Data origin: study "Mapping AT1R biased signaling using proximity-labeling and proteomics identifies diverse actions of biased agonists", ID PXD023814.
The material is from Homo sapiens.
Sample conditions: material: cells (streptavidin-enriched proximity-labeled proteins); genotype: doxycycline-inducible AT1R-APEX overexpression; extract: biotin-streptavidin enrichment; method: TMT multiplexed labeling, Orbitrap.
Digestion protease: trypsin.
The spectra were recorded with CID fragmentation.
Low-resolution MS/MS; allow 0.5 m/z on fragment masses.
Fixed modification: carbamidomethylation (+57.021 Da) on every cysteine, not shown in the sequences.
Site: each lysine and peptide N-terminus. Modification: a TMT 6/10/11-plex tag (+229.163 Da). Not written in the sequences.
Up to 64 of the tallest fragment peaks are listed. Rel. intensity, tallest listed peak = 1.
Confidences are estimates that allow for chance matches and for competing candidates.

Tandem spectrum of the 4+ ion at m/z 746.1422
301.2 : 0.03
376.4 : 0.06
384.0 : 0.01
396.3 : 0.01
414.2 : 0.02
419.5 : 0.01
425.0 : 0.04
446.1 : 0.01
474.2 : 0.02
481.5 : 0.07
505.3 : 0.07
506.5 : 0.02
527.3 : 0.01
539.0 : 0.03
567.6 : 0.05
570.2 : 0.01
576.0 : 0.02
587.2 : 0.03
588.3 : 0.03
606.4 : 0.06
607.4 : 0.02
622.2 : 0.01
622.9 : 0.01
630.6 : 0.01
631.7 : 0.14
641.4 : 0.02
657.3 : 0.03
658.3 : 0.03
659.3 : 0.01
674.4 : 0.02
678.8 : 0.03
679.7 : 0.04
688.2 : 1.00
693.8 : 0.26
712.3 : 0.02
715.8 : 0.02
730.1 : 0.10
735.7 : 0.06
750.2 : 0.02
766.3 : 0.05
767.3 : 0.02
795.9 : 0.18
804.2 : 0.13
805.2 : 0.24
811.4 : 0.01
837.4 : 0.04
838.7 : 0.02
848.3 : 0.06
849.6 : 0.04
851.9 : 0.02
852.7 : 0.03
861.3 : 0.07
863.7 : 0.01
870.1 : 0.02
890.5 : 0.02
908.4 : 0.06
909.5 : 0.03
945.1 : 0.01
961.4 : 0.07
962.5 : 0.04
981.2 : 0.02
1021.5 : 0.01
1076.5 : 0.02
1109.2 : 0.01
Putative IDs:
1. DDQFLLDGQLLPDNFIAACTEK | very strong, 99%
Modifications: only the fixed ones | Formula: C127[13C]8H211N29[15N]2O42S | Monoisotopic mass: 2980.5258 Da | Intensity explained: 50% | Backbone bonds with an ion: 10 of 21 | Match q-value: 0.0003 | Protein: S-formylglutathione hydrolase (ESD, P10768) | Organism: Homo sapiens | Measured neutral mass: 2980.540 Da | Residues whose order the peaks leave open: D1-L5, D7-Q9, L11-I16
Peaks accounted for:
301.2 : 0.03 <unassigned>
376.4 : 0.06 <y(1)>
384.0 : 0.01 <unassigned>
396.3 : 0.01 <unassigned>
414.2 : 0.02 <unassigned>
419.5 : 0.01 <unassigned>
425.0 : 0.04 <unassigned>
446.1 : 0.01 <unassigned>
474.2 : 0.02 <unassigned>
481.5 : 0.07 <unassigned>
505.3 : 0.07 <y(2)>
506.5 : 0.02 <unassigned>
527.3 : 0.01 <unassigned>
539.0 : 0.03 <unassigned>
567.6 : 0.05 <unassigned>
570.2 : 0.01 <unassigned>
576.0 : 0.02 <unassigned>
587.2 : 0.03 <unassigned>
588.3 : 0.03 <unassigned>
606.4 : 0.06 <y(3)>
607.4 : 0.02 <y(3)+i>
622.2 : 0.01 <unassigned>
622.9 : 0.01 <unassigned>
630.6 : 0.01 <unassigned>
631.7 : 0.14 <b(9)^2>
641.4 : 0.02 <unassigned>
657.3 : 0.03 <unassigned>
658.3 : 0.03 <unassigned>
659.3 : 0.01 <unassigned>
674.4 : 0.02 <unassigned>
678.8 : 0.03 <unassigned>
679.7 : 0.04 <unassigned>
688.2 : 1.00 <b(10)^2>
693.8 : 0.26 <unassigned>
712.3 : 0.02 <unassigned>
715.8 : 0.02 <unassigned>
730.1 : 0.10 <unassigned>
735.7 : 0.06 <unassigned>
750.2 : 0.02 <unassigned>
766.3 : 0.05 <y(4)>
767.3 : 0.02 <y(4)+i>
795.9 : 0.18 <unassigned>
804.2 : 0.13 <y(12)^2>
805.2 : 0.24 <unassigned>
811.4 : 0.01 <unassigned>
837.4 : 0.04 <y(5)>
838.7 : 0.02 <unassigned>
848.3 : 0.06 <b(5)>
849.6 : 0.04 <unassigned>
851.9 : 0.02 <unassigned>
852.7 : 0.03 <unassigned>
861.3 : 0.07 <unassigned>
863.7 : 0.01 <unassigned>
870.1 : 0.02 <unassigned>
890.5 : 0.02 <unassigned>
908.4 : 0.06 <y(6)>
909.5 : 0.03 <y(6)+i>
945.1 : 0.01 <unassigned>
961.4 : 0.07 <b(6)>
962.5 : 0.04 <b(6)+i>
981.2 : 0.02 <unassigned>
1021.5 : 0.01 <unassigned>
1076.5 : 0.02 <unassigned>
1109.2 : 0.01 <unassigned>